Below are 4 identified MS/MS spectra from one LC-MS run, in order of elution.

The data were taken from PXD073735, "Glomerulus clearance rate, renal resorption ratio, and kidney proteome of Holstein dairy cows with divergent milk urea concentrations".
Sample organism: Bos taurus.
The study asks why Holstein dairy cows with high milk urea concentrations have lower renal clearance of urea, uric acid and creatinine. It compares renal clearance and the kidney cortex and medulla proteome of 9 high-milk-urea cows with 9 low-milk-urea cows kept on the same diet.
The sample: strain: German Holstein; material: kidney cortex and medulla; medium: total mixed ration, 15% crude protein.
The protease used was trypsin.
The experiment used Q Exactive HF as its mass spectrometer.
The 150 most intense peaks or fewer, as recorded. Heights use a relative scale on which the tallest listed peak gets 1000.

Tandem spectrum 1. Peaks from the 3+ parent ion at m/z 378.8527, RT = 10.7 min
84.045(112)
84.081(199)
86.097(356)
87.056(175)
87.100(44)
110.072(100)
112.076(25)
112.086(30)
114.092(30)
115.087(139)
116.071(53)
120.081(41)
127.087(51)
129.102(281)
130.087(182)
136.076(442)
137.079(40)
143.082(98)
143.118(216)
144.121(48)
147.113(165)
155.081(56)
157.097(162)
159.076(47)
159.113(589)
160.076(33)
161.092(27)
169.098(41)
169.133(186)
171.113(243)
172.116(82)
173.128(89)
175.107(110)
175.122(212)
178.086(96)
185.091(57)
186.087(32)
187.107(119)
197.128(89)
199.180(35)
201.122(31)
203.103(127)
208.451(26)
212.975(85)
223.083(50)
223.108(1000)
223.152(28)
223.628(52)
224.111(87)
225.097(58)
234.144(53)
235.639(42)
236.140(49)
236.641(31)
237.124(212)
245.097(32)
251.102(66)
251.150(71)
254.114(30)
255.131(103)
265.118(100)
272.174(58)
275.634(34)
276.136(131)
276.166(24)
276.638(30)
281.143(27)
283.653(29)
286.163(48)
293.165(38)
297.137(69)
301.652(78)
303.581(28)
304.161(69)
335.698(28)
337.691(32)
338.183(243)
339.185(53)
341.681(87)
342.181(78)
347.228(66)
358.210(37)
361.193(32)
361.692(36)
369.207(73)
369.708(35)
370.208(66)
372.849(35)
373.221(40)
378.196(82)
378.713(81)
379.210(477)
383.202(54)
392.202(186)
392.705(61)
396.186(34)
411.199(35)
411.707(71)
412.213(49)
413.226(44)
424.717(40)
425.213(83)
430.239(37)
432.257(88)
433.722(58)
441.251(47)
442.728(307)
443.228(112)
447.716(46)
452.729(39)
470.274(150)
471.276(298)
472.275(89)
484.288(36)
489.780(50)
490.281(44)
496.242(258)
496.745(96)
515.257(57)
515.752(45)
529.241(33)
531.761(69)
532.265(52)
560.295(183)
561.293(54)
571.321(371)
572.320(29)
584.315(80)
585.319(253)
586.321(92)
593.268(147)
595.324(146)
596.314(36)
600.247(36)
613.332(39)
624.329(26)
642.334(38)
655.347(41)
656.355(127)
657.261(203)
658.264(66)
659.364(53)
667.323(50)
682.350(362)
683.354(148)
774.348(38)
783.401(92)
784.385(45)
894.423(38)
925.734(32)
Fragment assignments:
y1 +R: 175.122
y2 +E: 304.161
y3 +K: 432.257
y4 +Y: 595.324
y5 +S: 682.350
y5 2+: 341.681
y6 +T: 783.401
y6 2+: 392.202
y7 2+ +T: 442.728
b2 +SY: 251.102
y6-H2O 2+: 383.202
y7-H2O 2+: 433.722
y8-H2O 2+: 515.257
y8-NH3 2+: 515.752
a2: 223.108
parent-H2O 3+: 372.849
immonium E-H2O: 84.045
immonium K-NH3: 84.081
immonium R-NH3: 112.086
immonium Y: 136.076
immonium Y isotope: 137.079
a2 isotope: 224.111
y5 2+ isotope: 342.181
y6 2+ isotope: 392.705
y7 2+ isotope: 443.228
y5 isotope: 683.354
Plausible peptides:
1. SYTTSYKER: near certain
PTMs: none
Elemental formula: C49H75N13O18
Calculated monoisotopic mass: 1133.5353 Da
Stretches of unproven order: S1-Y2

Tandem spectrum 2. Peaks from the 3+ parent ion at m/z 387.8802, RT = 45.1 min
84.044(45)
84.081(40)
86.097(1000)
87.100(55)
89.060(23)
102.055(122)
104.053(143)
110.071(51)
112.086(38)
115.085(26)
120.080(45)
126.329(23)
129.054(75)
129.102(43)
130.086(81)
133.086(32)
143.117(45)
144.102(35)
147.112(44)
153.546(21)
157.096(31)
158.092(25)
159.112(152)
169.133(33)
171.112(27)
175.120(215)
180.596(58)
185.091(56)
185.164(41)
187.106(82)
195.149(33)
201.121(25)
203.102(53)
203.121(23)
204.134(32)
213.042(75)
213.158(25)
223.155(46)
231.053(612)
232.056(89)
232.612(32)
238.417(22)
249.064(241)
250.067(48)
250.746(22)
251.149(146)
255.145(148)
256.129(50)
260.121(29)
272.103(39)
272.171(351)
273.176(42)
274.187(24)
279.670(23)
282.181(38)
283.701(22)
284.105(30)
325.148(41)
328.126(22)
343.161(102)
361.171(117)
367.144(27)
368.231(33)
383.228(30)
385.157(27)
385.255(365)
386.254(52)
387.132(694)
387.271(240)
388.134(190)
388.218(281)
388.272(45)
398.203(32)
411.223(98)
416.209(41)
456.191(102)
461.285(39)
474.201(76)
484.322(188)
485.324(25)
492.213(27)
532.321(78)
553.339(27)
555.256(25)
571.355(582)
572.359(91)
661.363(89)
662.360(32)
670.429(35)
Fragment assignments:
y1 +R: 175.120
y2 +P: 272.171
y3 +L: 385.255
y4 +V: 484.322
y5 +S: 571.355
y6 +V: 670.429
b2 +TT: 203.102
b4 +AS: 361.171
b5 +M: 492.213
y1-NH3: 158.092
y2-NH3: 255.145
y3-NH3: 368.231
y5-H2O: 553.339
b2-H2O: 185.091
b3-H2O: 256.129
b4-H2O: 343.161
b5-H2O: 474.201
internal VS-CO: 159.112
internal VL-CO: 185.164
internal VS: 187.106
internal VL: 213.158
internal TAS: 260.121
immonium L/I: 86.097
immonium M: 104.053
immonium R-NH3: 112.086
immonium L/I isotope: 87.100
y2 isotope: 273.176
y4 isotope: 485.324
y5 isotope: 572.359
Plausible peptides:
1. TTASMVSVLPR: near certain
PTMs: none
Elemental formula: C49H88N14O16S
Calculated monoisotopic mass: 1160.6223 Da
Stretches of unproven order: A3-S4

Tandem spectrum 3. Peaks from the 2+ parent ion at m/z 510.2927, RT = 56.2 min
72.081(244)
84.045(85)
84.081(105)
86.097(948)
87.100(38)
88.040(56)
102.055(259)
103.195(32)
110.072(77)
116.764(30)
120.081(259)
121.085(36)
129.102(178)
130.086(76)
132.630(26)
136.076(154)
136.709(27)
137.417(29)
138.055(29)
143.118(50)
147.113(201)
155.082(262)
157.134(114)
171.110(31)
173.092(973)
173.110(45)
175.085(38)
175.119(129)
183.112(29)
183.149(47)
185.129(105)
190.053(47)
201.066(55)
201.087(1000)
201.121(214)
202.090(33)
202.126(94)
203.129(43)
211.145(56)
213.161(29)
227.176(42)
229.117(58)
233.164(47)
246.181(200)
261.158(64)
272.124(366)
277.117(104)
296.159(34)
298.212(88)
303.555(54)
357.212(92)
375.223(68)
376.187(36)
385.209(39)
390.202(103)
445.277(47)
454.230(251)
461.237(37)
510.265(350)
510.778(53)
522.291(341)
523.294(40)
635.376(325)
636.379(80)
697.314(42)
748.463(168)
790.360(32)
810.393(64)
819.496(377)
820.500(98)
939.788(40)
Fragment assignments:
y1 +K: 147.113
y2 +V: 246.181
y3 +E: 375.223
y4 +F: 522.291
y5 +L: 635.376
y6 +L: 748.463
y7 +A: 819.496
b2 +AE: 201.087
b3 +A: 272.124
b4 +L: 385.209
y1-H2O: 129.102
y1-NH3: 130.086
y3-H2O: 357.212
a2: 173.092
internal AL-CO: 157.134
internal AL: 185.129
internal EV-CO: 201.121
internal LL: 227.176
internal EV: 229.117
internal LF-CO: 233.164
internal LF: 261.158
internal FE: 277.117
internal ALL: 298.212
internal FEV: 376.187
internal LFE: 390.202
immonium V: 72.081
immonium E-H2O: 84.045
immonium K-NH3: 84.081
immonium L/I: 86.097
immonium E: 102.055
immonium F: 120.081
immonium L/I isotope: 87.100
immonium F isotope: 121.085
b2 isotope: 202.090
y4 isotope: 523.294
y5 isotope: 636.379
y7 isotope: 820.500
Plausible peptides:
1. AEALLFEVK: near certain
PTMs: none
Elemental formula: C48H78N10O14
Calculated monoisotopic mass: 1018.5699 Da
Stretches of unproven order: A1-E2

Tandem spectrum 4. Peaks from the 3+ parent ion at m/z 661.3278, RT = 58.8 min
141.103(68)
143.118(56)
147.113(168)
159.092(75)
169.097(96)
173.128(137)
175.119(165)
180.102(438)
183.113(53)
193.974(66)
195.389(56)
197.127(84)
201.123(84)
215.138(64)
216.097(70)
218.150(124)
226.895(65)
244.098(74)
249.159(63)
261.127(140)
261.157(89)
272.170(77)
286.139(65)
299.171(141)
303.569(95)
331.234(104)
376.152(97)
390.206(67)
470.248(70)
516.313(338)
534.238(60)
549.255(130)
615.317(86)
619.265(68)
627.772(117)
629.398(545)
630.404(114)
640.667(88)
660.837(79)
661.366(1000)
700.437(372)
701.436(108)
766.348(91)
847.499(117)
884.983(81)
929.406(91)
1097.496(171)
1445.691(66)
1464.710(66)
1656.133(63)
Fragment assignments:
y1 +K: 147.113
y2 +A: 218.150
y3 +L: 331.234
y5 +GQ: 516.313
y6 +L: 629.398
y7 +A: 700.437
y8 +F: 847.499
b2 +IM(+15.99): 261.127
b3 +D: 376.152
y2-NH3: 201.123
b2-CH4SO: 197.127
internal LGQ: 299.171
immonium W: 159.092
y6 isotope: 630.404
y7 isotope: 701.436
Plausible peptides:
1. IM(+15.99)DWKEDSNFALGQLAK: near certain
PTMs: oxidation on M2
Elemental formula: C88H136N22O28S
Calculated monoisotopic mass: 1980.9615 Da
Stretches of unproven order: I1-M2, W4-N9, G13-Q14